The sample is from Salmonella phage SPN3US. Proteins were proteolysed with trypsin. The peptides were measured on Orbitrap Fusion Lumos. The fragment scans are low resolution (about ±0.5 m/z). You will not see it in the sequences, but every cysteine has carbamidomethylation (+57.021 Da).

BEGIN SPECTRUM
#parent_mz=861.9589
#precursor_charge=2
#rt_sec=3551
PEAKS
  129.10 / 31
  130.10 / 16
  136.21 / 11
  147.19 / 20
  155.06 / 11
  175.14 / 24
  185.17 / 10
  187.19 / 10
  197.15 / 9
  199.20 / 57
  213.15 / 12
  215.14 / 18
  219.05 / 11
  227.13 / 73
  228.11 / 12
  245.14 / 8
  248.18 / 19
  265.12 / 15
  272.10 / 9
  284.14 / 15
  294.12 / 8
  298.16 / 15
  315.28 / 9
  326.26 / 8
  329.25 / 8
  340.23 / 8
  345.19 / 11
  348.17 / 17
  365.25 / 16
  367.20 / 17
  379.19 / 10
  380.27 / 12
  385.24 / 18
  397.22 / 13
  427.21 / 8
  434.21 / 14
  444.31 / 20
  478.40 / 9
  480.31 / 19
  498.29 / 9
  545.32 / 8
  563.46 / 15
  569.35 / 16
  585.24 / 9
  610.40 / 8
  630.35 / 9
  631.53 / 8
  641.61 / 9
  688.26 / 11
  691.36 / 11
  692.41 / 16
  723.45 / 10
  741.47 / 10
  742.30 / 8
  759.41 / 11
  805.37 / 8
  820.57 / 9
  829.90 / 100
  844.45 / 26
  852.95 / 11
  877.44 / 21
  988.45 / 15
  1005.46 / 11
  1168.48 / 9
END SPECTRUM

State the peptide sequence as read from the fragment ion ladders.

The precursor ion (m/z 861.9589, charge 2+) has a neutral mass of 1721.903 Da.

y ladder, read from the C-terminal end, beginning with water plus a proton (19.018):
y1 147.19: +128.17 = K/Q
y2 248.18: +100.99 = T
y3 434.21: +186.03 = W
y5 691.36: +257.15 = a gap that could be A + W, or C(+57.02) + P, or E + K/Q, or R + T
y6 820.57: +129.21 = E
y7 877.44: +56.87 = G
y8 1005.46: +128.02 = K/Q
y9 1168.48: +163.02 = Y
Spacing between the final y ion and MH+: 554.43 = an open gap

b ladder, starting at 1.007 for a proton, read from the N-terminus:
b2 227.13: +226.12 = a gap that could be E + P, or L/I + L/I
b3 340.23: +113.10 = L/I

From b 340.23, y 1168.48 and the neutral mass: 215.21 = a gap that could be K/Q + S, or N + T

Sequence with mass gaps: [226.12 Da]L[215.21 Da]Y(K/Q)GE[257.15 Da]WT(K/Q). Leu and Ile weigh the same, so both are written L.

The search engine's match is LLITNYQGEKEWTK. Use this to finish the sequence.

- LL: calculated 226.168, observed 226.12
- TN: calculated 215.091, observed 215.21
- KE: calculated 257.138, observed 257.15
Whole peptide: calculated 1721.899 Da, measured 1721.903.

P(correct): 0.99
Ions assigned: y1-H2O at 129.10; Imm-Y at 136.21; y1 at 147.19; a2 at 199.20; b2 at 227.13; y2 at 248.18; b3 at 340.23; y3 at 434.21; y4-H2O at 545.32; y5 at 691.36; y11++ at 692.41; y6 at 820.57; precursor-H2O++ at 852.95; y7 at 877.44; y8-NH3 at 988.45; y8 at 1005.46; y9 at 1168.48